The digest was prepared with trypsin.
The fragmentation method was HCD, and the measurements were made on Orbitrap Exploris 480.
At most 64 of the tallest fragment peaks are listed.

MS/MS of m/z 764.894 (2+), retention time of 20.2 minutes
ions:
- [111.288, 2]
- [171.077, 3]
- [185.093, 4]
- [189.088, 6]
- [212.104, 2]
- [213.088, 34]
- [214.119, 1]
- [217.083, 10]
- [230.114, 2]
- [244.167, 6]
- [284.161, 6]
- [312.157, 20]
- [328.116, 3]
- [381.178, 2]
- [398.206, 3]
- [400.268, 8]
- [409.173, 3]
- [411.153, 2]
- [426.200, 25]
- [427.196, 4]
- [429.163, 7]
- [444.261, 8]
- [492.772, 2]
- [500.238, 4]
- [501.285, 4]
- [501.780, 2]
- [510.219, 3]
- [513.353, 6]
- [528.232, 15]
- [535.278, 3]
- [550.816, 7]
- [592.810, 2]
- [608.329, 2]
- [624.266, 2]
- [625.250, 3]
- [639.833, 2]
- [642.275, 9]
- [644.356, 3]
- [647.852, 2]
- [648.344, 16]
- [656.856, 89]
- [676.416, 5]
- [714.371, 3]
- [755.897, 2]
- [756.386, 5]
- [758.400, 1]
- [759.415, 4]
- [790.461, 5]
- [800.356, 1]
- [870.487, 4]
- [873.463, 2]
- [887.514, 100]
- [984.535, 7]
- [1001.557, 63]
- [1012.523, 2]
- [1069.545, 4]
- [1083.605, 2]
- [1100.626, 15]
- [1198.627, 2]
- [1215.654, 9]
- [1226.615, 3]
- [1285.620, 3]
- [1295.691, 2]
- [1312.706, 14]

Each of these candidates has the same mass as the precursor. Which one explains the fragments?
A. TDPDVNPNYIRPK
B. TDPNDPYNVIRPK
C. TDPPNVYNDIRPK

Option A, TDPDVNPNYIRPK. Matched b and y ions by option: 21 for A, 10 for B and 10 for C.

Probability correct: 0.99
Ion assignments: y_7 887.514, y_11^2 656.856, y_8 1001.557, internal DP 213.088, internal PDVN 426.200, internal PDV 312.157, y_11-NH3^2 648.344, b_5 528.232, y_9 1100.626, y_11 1312.706, b_2 217.083, b_6 642.275, y_10 1215.654, y_7^2 444.261, y_3 400.268, y_9^2 550.816, b_4 429.163, y_8-NH3 984.535, y_2 244.167, y_4 513.353, a_2 189.088, y_6 790.461, y_5 676.416, precursor-NH3^2 756.386, y_7-NH3 870.487, y_8^2 501.285, a_5 500.238, internal DP-CO 185.093, y_12^2 714.371, internal DPD 328.116, b_6-NH3 625.250, internal PNYIR 644.356, b_11 1285.620, b_5-H2O 510.219, y_11-H2O^2 647.852, b_4-H2O 411.153, internal NP 212.104, b_6-H2O 624.266, y_11-NH3 1295.691, y_10-NH3 1198.627, y_10^2 608.329, y_8-NH3^2 492.772, y_9-NH3 1083.605, internal VN 214.119